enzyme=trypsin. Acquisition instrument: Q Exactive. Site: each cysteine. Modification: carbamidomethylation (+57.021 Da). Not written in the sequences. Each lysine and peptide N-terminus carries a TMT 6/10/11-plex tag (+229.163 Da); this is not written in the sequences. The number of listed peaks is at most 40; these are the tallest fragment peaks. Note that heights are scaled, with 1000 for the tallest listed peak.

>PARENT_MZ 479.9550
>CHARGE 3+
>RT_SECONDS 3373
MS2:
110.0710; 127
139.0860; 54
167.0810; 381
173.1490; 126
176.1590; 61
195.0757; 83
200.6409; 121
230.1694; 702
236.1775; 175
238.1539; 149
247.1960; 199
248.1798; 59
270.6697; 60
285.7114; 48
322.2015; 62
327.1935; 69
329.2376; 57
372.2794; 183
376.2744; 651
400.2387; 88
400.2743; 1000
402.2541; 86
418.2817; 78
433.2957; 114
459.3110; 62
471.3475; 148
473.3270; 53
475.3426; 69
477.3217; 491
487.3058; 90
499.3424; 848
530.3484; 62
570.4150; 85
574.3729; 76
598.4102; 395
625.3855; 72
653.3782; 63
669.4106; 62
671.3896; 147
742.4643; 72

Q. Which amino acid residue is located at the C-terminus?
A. K, lysine.

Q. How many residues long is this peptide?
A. It contains 9 residues.

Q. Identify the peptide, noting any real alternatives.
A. LGSVPVT(ph)VK
Assignment confidence: probable

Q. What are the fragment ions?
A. {"376.2744": "y1", "475.3426": "y2", "400.2743": "b2", "487.3058": "b3", "372.2794": "a2", "459.3110": "a3", "230.1694": "intact tag"}

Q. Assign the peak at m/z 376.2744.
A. The peak at m/z 376.2744 is y1: the last residue (K), charge 1+.

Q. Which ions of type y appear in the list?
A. y1 and y2.

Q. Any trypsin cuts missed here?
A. No.